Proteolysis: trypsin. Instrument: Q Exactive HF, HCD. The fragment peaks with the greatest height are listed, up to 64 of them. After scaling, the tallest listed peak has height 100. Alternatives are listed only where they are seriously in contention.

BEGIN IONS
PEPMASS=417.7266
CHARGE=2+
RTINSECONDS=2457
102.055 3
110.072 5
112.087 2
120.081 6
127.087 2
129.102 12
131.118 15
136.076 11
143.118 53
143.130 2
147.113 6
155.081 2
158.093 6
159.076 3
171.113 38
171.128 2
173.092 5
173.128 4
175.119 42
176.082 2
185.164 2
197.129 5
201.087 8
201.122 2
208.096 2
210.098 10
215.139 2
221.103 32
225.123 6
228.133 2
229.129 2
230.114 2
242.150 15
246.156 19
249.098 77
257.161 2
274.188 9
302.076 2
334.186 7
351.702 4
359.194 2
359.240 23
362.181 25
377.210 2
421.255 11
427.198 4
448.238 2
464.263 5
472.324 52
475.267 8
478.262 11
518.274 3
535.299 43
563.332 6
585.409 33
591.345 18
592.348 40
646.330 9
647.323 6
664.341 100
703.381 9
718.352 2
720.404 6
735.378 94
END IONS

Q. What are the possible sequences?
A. VAENFVR, 0.99

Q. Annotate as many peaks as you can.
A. E immonium at 102.055, R-NH3 immonium at 112.087, F immonium at 120.081, a2 at 143.118, y1-NH3 at 158.093, b2 at 171.113, AE-CO internal at 173.092, y1 at 175.119, AE internal at 201.087, y2-NH3 at 257.161, y2 at 274.188, y3 at 421.255, y4-NH3 at 518.274, y4 at 535.299, y5-H2O at 646.330, y5 at 664.341, y6-NH3 at 718.352, y6 at 735.378

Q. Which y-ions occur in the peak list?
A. y1, y2, y3, y4, y5 and y6.

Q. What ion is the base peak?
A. That peak, m/z 664.341, is y5: the last 5 residues (ENFVR), charge 1+.

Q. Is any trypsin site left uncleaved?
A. It has none.